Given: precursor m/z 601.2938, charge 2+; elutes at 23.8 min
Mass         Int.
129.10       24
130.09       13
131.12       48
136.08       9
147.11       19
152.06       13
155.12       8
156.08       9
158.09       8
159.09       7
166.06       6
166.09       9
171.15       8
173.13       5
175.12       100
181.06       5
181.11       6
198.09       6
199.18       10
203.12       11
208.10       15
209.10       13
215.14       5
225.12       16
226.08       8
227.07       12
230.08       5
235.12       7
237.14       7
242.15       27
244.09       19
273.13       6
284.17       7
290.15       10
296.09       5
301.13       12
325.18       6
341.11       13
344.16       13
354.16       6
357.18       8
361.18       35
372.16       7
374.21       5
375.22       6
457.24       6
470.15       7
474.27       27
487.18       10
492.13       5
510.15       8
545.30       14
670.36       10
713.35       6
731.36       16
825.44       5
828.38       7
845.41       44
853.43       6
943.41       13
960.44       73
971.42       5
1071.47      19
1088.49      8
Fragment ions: 158.09 -> y1-NH3 | 175.12 -> y1 | 225.12 -> b2-NH3 | 230.08 -> int. DN | 242.15 -> b2 | 244.09 -> int. QD | 290.15 -> y2 | 344.16 -> y3-NH3 | 357.18 -> b3 | 361.18 -> y3 | 457.24 -> y4-NH3 | 474.27 -> y4 | 487.18 -> int. QDNE | 545.30 -> y5 | 713.35 -> y7-H2O | 731.36 -> y7 | 828.38 -> y8-NH3 | 845.41 -> y8 | 943.41 -> y9-NH3 | 960.44 -> y9 | 1071.47 -> y10-NH3 | 1088.49 -> y10
Top candidate: IQDNEGAIADR 0.99
Elemental formula: C48H80N16O20
Theoretical neutral mass: 1200.5735 Da
Explained intensity: 55%
Species: Proteus mirabilis
Neutral mass: 1200.573 Da

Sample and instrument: The study's record names Candida albicans and Proteus mirabilis HI4320. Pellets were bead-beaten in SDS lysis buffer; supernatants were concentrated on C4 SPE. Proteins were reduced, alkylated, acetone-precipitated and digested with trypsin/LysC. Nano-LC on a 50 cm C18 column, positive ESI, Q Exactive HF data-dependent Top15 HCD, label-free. Experimental condition: strain: HI4320; medium: KBM cell culture medium; treatment: none (unconditioned medium); time: 5 h. Digestion was done with trypsin. Data acquired on Q Exactive HF.